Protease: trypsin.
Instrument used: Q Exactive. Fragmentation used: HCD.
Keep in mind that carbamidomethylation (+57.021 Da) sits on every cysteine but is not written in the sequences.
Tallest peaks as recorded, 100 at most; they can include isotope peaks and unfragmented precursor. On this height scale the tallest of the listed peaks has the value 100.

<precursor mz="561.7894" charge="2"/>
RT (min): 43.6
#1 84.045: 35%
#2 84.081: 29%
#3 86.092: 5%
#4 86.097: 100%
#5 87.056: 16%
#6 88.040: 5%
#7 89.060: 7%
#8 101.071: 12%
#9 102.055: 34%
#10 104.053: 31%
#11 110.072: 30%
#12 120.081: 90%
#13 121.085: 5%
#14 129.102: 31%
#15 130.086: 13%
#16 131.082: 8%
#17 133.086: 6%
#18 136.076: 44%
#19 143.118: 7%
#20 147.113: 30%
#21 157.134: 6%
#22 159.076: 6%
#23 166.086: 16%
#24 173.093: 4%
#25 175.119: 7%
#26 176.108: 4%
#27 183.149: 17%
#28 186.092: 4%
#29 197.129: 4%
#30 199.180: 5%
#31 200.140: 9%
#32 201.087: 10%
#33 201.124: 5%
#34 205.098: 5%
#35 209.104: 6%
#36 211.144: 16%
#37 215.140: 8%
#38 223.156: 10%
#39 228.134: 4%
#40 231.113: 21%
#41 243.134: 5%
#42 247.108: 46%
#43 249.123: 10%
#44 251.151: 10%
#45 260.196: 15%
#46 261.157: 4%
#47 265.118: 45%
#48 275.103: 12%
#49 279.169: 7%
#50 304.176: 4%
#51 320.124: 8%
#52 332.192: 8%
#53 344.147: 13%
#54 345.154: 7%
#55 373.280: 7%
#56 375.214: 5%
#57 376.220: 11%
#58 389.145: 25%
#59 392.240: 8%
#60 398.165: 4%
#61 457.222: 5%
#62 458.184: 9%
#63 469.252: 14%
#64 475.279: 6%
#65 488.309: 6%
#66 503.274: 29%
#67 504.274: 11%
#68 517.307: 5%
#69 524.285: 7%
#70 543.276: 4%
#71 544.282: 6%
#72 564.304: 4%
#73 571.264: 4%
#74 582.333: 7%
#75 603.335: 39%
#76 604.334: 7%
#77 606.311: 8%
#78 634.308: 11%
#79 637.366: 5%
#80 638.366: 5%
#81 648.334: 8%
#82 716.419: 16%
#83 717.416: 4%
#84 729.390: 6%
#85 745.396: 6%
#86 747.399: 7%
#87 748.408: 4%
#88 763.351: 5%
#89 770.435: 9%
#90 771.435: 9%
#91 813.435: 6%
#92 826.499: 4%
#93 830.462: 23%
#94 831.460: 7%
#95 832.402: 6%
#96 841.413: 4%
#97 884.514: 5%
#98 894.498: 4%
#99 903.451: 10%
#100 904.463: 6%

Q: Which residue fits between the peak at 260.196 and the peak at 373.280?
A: Spacing 113.084 -> leucine or isoleucine (L/I), residue mass 113.084.

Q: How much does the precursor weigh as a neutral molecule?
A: Multiplying (m/z − 1.00728) by 2 gives a neutral mass of 1121.564 Da.

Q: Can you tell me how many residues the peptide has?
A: Residues: 9.

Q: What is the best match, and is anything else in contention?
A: EYNIDDLLK (prob. 99%)

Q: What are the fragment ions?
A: L/I immonium = 86.097, a2 = 265.118, Y immonium = 136.076, y5 = 603.335, E-18 immonium = 84.045, a1 = 102.055, y1-18 = 129.102, y1 = 147.113, K-17 immonium = 84.081, b3-18 = 389.145, y7 = 830.462, y6 = 716.419, N immonium = 87.056, y2 = 260.196, IDD internal = 344.147, y1-17 = 130.086, b2-18 = 275.103, y3 = 373.280, y5 13C = 604.334, IDD internal 13C = 345.154, y7 13C = 831.460, y4 = 488.309, y7-17 = 813.435, D immonium = 88.040, y6 13C = 717.416

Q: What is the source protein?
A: Lipoprotein (ANACAC_00816, B0MB89, Anaerostipes caccae), residues 27 to 35.